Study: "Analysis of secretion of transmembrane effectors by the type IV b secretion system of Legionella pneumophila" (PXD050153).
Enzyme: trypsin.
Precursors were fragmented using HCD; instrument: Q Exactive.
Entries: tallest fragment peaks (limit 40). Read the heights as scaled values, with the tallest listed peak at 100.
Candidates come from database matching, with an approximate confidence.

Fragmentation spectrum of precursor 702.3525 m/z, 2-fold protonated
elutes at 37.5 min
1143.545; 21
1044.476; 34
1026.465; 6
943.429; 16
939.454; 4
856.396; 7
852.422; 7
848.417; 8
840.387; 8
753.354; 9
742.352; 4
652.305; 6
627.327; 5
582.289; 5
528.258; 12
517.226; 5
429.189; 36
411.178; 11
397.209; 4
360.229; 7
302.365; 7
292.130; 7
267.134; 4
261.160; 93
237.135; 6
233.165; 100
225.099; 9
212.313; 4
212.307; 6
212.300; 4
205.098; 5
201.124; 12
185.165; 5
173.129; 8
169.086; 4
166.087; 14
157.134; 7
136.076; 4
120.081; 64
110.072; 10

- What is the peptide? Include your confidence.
  * FLVTSNDVVHSW (firm)

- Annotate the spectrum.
  H immonium (110.072), F immonium (120.081), internal-VT-CO (173.129), internal-VT (201.124), y1 (205.098), internal-HS (225.099), a2 (233.165), internal-VH (237.135), b2 (261.160), y2 (292.130), b3 (360.229), y3-H2O (411.178), y3 (429.189), y4 (528.258), y5 (627.327), y6 (742.352), y7 (856.396), y8 (943.429), y9-H2O (1026.465), y9 (1044.476), y10 (1143.545)

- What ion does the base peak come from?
  That peak, m/z 233.165, is a2: the first 2 residues (FL), charge 1+, minus CO.